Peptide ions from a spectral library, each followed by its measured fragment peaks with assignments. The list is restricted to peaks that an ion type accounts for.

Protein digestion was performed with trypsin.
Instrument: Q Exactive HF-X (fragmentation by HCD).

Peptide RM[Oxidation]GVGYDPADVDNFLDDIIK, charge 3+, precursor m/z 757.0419
120.083 30 F immonium
129.104 10 y1-H2O
130.088 9 y1-NH3
136.077 69 Y immonium
141.104 7 int. PA-CO
147.115 24 y1
169.099 8 int. PA
187.109 11 int. DV-CO
201.126 29 int. LD-CO
215.105 6 int. DV
229.122 11 int. LD
230.080 4 int. DN
260.200 15 y2
261.161 4 int. FL
284.128 51 int. DPA
336.123 5 int. GYD
344.149 8 int. LDD
373.285 6 y3
375.209 18 int. NFL
398.181 7 b7^2+
399.155 8 int. DPAD
446.708 18 b8^2+
460.239 12 b4
473.216 5 b9-H2O^2+
482.228 5 b9^2+
488.313 10 y4
498.226 10 int. PADVD
517.262 9 b5
539.740 11 b10^2+
603.344 20 y5
680.326 15 b6
716.426 24 y6
729.373 6 y13-NH3^2+
731.355 26 b7-CH4SO
737.885 9 y13^2+
777.345 7 b14^2+
795.355 100 b7
863.499 15 y7
899.443 4 b9-CH4SO
963.449 7 b9
977.543 19 y8
1014.475 9 b10-CH4SO
1078.472 28 b10
1092.569 38 y9
1191.649 11 y10
1306.674 16 y11
Confidence: secure, 99%

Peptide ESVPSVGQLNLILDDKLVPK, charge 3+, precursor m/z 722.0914
129.104 12 y1-H2O
147.115 10 y1
189.089 7 a2
199.074 41 b2-H2O
217.085 24 b2
226.158 11 y2-H2O
244.169 100 y2
266.153 9 int. SVP-H2O
284.165 6 int. SVP
284.201 7 y5-NH3^2+
285.159 54 int. VGQ
298.144 29 b3-H2O
343.241 8 y3
356.198 6 int. QLN
469.248 7 int. PSVGQ
582.333 6 int. PSVGQL
617.039 42 y17^3+
699.446 5 y6
783.476 15 y14^2+
814.482 10 y7
833.020 11 y15^2+
876.533 10 y16^2+
925.055 62 y17^2+
927.566 19 y8
1040.650 10 y9
1267.767 7 y11
Confidence: secure, 99%

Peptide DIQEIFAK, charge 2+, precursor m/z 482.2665
101.073 7 Q immonium
120.083 84 F immonium
129.104 23 y1-H2O
130.088 16 y1-NH3
147.115 28 y1
201.126 100 a2
218.153 10 y2
229.121 16 b2
359.205 9 y6-H2O^2+
365.224 14 y3
371.196 4 int. IQE
473.258 3 precursor-H2O^2+
478.311 8 y4
607.352 13 y5
717.398 6 y6-H2O
718.387 19 y6-NH3
735.414 26 y6
Confidence: secure, 99%